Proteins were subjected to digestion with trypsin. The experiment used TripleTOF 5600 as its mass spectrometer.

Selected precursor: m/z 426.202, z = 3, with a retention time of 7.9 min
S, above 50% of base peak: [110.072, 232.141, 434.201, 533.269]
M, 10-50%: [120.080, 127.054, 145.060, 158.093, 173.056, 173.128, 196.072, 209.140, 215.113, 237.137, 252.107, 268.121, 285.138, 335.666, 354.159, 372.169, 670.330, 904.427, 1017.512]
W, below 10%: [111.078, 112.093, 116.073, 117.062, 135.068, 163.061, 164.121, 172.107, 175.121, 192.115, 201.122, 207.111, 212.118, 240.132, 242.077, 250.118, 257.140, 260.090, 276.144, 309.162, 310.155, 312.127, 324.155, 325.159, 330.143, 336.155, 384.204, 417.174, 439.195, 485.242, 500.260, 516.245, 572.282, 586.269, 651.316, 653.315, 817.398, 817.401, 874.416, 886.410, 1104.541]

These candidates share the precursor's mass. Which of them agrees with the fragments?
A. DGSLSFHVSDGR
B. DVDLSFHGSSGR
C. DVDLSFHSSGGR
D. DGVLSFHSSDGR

Answer: A
How many b and y ions does each candidate match? 12 for A, 2 for B, 2 for C and 5 for D.

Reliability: secure, 99%
What each peak is: {"175.121": "y(1) +R", "232.141": "y(2) +G", "434.201": "y(4) +SD", "533.269": "y(5) +V", "670.330": "y(6) +H", "335.666": "y(6)++", "817.398": "y(7) +F", "904.427": "y(8) +S", "1017.512": "y(9) +L", "1104.541": "y(10) +S", "173.056": "b(2) +DG", "260.090": "b(3) +S", "158.093": "y(1)-NH3", "215.113": "y(2)-NH3", "330.143": "y(3)-NH3", "417.174": "y(4)-NH3", "516.245": "y(5)-NH3", "886.410": "y(8)-H2O", "500.260": "y(9)-H2O++", "572.282": "y(11)-H2O++", "242.077": "b(3)-H2O", "145.060": "a(2)", "173.128": "int SL-CO", "201.122": "int SL", "209.140": "int HV-CO", "237.137": "int HV", "354.159": "int SFH-H2O", "372.169": "int SFH", "384.204": "int FHV", "439.195": "int HVSD", "110.072": "immonium H", "120.080": "immonium F"}